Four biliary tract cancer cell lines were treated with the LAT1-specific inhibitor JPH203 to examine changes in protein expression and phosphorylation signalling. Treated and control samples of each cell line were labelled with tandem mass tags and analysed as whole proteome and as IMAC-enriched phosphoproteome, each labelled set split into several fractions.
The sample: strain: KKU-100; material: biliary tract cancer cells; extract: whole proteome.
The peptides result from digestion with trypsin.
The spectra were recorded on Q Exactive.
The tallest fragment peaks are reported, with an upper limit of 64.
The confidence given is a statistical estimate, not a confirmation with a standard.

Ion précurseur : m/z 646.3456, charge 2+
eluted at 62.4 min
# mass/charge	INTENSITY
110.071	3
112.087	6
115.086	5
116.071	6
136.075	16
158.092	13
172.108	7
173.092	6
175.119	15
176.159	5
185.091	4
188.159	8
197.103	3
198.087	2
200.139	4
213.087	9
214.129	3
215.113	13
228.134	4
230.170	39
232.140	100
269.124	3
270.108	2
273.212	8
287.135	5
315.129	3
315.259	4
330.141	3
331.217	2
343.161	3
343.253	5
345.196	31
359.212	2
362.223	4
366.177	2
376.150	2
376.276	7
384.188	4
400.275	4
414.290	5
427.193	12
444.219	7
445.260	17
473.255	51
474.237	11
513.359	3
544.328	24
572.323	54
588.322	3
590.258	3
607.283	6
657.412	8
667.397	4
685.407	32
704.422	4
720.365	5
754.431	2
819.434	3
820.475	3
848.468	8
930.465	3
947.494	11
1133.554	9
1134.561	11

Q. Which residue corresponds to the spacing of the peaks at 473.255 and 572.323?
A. gap=99.068; residue=valine (V); residue mass=99.068

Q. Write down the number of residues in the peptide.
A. The peptide is 9 residues long.

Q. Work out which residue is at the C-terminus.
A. Arginine, written R.

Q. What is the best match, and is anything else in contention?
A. [TMT6plex]-DQVIYPDGR (prob. 99%)

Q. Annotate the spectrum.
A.
* 175.119 = y1
* 232.140 = y2
* 444.219 = y4
* 607.283 = y5
* 720.365 = y6
* 819.434 = y7
* 947.494 = y8
* 345.196 = b1
* 473.255 = b2
* 572.323 = b3
* 685.407 = b4
* 848.468 = b5
* 158.092 = y1-NH3
* 214.129 = y2-H2O
* 215.113 = y2-NH3
* 330.141 = y3-NH3
* 427.193 = y4-NH3
* 590.258 = y5-NH3
* 930.465 = y8-NH3
* 667.397 = b4-H2O
* 445.260 = a2
* 544.328 = a3
* 657.412 = a4
* 820.475 = a5
* 185.091 = int. PD-CO
* 200.139 = int. QV-CO
* 213.087 = int. PD
* 228.134 = int. QV
* 270.108 = int. PDG
* 376.150 = int. YPD
* 112.087 = immonium R-NH3
* 136.075 = immonium Y
* 230.170 = tag ion